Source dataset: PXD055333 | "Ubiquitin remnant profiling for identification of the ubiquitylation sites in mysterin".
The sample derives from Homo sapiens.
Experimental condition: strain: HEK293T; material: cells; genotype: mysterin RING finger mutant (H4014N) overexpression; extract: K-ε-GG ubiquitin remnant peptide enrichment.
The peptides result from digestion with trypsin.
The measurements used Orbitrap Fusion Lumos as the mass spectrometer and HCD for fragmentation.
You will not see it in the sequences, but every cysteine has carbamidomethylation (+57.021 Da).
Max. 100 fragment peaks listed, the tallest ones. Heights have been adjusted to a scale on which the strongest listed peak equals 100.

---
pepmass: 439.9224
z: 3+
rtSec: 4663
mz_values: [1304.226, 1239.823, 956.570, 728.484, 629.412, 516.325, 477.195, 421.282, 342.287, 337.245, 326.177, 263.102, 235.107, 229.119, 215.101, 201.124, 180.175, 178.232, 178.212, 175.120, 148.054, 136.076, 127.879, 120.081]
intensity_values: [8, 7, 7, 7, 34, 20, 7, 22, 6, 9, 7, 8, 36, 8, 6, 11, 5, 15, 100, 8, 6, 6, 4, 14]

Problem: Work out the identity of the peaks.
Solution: 175.120 -> y1; 516.325 -> y3; 629.412 -> y4; 728.484 -> y5; 421.282 -> y6 2+; 956.570 -> y7; 263.102 -> b2; 477.195 -> b4; 235.107 -> a2; 201.124 -> internal DL-CO; 215.101 -> internal VD; 229.119 -> internal DL; 120.081 -> immonium F

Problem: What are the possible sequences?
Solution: DFVDLVLVK(+114.04)R
Confidence in the match: 0.99